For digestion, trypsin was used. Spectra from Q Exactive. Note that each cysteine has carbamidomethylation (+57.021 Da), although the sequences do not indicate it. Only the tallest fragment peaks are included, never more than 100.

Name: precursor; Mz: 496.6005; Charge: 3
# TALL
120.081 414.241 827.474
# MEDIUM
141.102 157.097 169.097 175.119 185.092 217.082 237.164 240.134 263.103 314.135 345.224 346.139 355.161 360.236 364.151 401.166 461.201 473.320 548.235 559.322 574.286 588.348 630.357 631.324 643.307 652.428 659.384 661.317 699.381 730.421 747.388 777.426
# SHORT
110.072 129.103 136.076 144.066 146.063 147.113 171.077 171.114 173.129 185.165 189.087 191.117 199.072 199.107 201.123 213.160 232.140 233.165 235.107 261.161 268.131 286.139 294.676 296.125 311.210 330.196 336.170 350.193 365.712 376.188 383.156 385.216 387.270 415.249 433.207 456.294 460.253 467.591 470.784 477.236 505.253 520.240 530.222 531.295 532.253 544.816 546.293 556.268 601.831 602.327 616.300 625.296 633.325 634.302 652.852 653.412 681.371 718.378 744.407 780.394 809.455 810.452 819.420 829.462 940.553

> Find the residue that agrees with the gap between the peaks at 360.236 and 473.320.
For a gap of 113.084, the match is leucine or isoleucine (L/I), with residue mass 113.084.

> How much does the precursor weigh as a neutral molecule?
Neutral mass: 1486.780 Da; formula: (m/z − 1.00728) × 3.

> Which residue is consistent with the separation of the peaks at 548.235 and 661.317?
With a residue mass of 113.084, leucine or isoleucine (L/I) matches the gap of 113.082.

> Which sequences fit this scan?
SPTDFLPAADLGRK, probability 99%

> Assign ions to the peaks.
120.081: imm. F, 129.103: y1-H2O, 141.102: int PA-CO, 147.113: y1, 157.097: a2, 169.097: int PA, 171.114: int LG, 185.092: b2, 189.087: int TD-CO, 199.072: int TD-H2O, 199.107: int PT, 217.082: int TD, 233.165: int FL-CO, 235.107: int DF-CO, 237.164: y4^2, 240.134: int PAA, 261.161: int FL, 263.103: int DF, 268.131: b3-H2O, 286.139: b3, 294.676: y5^2, 296.125: int PTD-H2O, 314.135: int PTD, 330.196: y6^2, 346.139: int TDF-H2O, 355.161: int PAAD, 360.236: y3, 364.151: int TDF, 365.712: y7^2, 376.188: int DFL, 383.156: b4-H2O, 401.166: b4, 414.241: y8^2, 456.294: y4-NH3, 461.201: int PTDF, 467.591: y13^3, 470.784: y9^2, 473.320: y4, 477.236: int TDFL, 520.240: a5, 530.222: b5-H2O, 548.235: b5, 574.286: int PTDFL, 588.348: y5, 601.831: y11^2, 633.325: a6, 643.307: b6-H2O, 659.384: y6, 661.317: b6, 730.421: y7, 810.452: y8-NH3, 827.474: y8, 940.553: y9
Further peaks fit a co-eluting peptide: RLDM(ox)VLIECVAR, charge 3, m/z 497.60; its peaks: 175.119: y1, 345.224: y3, 505.253: y4, 532.253: b4, 631.324: b5, 634.302: y5, 744.407: b6, 747.388: y6